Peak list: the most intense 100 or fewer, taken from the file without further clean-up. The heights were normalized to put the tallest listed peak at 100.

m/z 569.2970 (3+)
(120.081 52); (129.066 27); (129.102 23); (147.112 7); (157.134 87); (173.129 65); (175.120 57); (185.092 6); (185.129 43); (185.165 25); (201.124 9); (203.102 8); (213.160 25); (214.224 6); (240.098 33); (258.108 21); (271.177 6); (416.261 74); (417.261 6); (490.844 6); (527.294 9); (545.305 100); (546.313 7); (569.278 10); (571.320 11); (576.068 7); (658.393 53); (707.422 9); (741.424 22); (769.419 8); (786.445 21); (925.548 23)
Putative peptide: AIEQFTTEQLEGALR
Confidence: fairly confident, 90%
Mods: none; Calculated monoisotopic mass: 1704.8683 Da; Error: +0.5 ppm; Intensity explained: 71%; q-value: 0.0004; Measured neutral mass: 1704.869 Da; Order taken from the database: A1-I2, E3-E8, G12-L14
Marked peaks: immonium F (120.081); int(GA) (129.066); a2 (157.134); y1 (175.120); int(TT-H2O) (185.092); b2 (185.129); int(TT) (203.102); int(EQ-H2O) (240.098); int(EQ) (258.108); y2-NH3 (271.177); y4 (416.261); y4 isotope (417.261); y5-H2O (527.294); y5 (545.305); y5 isotope (546.313); y6 (658.393); y7-NH3 (769.419); y7 (786.445)

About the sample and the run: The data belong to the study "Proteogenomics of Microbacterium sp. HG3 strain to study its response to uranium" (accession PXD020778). Material from Microbacterium sp. was analysed. The sample: strain: HG3. Digest: trypsin. Acquired on Q Exactive HF.